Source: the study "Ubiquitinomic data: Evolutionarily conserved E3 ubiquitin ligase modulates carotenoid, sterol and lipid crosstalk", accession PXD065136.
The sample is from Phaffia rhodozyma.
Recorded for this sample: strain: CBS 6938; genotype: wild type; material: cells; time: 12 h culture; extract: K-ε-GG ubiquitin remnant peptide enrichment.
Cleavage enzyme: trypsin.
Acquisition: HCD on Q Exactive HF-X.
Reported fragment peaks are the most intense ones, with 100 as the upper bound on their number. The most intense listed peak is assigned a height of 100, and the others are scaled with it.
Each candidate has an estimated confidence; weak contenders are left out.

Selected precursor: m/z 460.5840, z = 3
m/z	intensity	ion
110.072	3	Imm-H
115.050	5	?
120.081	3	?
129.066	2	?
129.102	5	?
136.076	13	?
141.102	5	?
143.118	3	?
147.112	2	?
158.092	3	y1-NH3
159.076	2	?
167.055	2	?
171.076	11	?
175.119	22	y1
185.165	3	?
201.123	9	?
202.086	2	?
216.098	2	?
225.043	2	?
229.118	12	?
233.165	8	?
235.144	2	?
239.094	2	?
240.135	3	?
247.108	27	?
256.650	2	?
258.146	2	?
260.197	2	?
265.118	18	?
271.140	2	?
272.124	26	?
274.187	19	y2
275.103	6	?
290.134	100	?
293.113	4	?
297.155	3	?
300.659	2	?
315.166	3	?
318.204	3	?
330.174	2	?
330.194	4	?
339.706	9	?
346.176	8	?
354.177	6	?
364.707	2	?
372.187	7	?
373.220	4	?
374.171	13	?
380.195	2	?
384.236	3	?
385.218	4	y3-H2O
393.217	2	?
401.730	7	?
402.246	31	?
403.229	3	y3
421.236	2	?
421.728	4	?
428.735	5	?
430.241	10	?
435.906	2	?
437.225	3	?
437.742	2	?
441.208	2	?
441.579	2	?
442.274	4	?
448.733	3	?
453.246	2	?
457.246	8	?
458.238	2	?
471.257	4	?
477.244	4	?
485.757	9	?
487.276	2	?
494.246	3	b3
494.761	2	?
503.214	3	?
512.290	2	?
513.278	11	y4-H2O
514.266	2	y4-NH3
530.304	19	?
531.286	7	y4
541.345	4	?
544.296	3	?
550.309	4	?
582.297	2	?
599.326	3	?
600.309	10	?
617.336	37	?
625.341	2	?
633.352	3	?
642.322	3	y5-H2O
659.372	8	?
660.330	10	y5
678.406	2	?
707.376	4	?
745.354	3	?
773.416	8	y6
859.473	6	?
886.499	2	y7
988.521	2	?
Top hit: K(+114.04)NHIIEQEVR (0.90)
Modifications: a diglycine remnant of ubiquitin on K1
Molecular formula: C58H98N20O19
Theoretical neutral mass: 1378.7317 Da
Precursor error: -1.1 ppm
Intensity explained: 15%
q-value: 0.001
Protein: Uncharacterized protein (A0A0F7SFH0)
Residues: 25-34
Residues the ladder does not order: K1-H3